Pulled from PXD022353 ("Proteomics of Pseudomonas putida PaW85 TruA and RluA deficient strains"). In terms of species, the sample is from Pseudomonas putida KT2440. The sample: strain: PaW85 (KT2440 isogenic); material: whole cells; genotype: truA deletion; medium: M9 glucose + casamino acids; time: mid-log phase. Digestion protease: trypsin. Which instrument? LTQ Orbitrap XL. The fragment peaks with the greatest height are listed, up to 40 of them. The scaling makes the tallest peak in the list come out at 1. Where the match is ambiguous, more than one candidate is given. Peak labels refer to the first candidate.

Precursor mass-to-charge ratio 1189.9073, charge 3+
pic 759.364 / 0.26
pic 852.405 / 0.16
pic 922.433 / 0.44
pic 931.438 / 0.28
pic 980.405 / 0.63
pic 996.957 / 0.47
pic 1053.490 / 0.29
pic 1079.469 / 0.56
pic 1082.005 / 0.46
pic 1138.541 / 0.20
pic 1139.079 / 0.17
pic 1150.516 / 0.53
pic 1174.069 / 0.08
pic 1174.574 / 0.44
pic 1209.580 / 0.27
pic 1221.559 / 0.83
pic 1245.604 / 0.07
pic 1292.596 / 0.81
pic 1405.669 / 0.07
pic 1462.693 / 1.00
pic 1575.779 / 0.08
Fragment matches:
y8	980.405
y9	1079.469
y10	1150.516
y11	1221.559
y12	1292.596
y13	1405.669
y14	1462.693
y15	1575.779
b14^2	759.364
b15^2	852.405
b17^2	931.438
b18^2	996.957
b19^2	1053.490
b20^2	1082.005
b21^2	1138.541
b22^2	1174.069
b23^2	1209.580
b17-18^2	922.433
Call: AAFEHAQAHQQLANWSAMLGLAAAVSQDDTMQR (probable)
Modifications: none | Theoretical neutral mass: 3566.6783 Da | Share of listed intensity explained: 92% | Backbone bonds with an ion: 11 of 32 | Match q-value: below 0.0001 | Taxon: Pseudomonas putida